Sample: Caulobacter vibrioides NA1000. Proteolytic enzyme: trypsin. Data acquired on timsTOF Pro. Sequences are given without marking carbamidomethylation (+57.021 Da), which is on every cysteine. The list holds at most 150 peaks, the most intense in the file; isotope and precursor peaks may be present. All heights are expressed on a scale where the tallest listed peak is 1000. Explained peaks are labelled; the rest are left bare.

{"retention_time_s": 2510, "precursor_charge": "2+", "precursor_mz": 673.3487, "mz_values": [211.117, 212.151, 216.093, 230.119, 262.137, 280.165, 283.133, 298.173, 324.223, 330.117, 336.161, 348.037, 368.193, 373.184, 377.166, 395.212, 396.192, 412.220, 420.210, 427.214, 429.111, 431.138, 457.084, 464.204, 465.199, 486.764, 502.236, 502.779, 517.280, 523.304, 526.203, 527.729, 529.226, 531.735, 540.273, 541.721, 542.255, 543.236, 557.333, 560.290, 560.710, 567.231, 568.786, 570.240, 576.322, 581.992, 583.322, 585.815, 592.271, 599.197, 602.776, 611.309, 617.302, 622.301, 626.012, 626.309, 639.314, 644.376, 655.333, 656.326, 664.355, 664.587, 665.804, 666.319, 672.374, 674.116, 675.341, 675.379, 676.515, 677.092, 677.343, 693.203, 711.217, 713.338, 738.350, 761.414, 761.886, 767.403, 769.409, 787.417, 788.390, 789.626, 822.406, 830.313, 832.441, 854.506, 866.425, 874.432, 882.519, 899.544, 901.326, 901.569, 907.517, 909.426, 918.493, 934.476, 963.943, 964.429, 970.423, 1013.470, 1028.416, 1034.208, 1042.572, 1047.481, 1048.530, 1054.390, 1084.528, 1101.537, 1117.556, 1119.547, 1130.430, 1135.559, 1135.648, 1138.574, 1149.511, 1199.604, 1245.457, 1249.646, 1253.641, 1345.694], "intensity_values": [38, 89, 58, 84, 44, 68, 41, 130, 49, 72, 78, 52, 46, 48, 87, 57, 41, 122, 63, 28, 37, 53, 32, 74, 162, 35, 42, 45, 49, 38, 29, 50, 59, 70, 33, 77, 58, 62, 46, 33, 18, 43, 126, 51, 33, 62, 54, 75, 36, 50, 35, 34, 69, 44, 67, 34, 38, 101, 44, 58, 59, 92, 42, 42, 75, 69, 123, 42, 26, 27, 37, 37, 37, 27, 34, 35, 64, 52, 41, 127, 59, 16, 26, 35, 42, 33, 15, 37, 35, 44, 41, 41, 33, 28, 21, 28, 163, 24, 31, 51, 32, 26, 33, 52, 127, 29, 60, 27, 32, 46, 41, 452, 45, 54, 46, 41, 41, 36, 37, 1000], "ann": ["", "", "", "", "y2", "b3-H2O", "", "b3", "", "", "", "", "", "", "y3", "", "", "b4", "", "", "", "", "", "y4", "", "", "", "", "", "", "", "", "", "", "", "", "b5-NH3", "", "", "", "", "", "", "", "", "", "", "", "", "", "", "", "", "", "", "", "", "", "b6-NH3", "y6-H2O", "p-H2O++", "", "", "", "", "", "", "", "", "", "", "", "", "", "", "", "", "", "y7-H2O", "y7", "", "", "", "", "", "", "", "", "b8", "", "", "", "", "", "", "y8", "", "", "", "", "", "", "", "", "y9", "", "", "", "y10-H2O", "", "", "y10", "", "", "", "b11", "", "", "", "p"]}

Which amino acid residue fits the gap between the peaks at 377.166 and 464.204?
The separation is 87.038, consistent with serine (S) at residue mass 87.032.

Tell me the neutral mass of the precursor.
1344.683 Da, where the mass equals 2 times (m/z − 1.00728).

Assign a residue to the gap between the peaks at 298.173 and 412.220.
The spacing of 114.047 matches asparagine (N), whose residue mass is 114.043.

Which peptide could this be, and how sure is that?
PISNFLPISDDK 99%

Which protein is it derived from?
Pyridine nucleotide-disulfide oxidoreductase domain-containing protein 2 (CCNA_03221, A0A0H3CEC1), residues 87 to 98.

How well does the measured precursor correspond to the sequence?
Referenced to the computed m/z of 673.3535, the error is -7.2 ppm.

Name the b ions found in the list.
b3, b4, b8 and b11.

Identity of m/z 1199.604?
Peak at m/z 1199.604, assigned b11: the first 11 residues (PISNFLPISDD), charge 1+.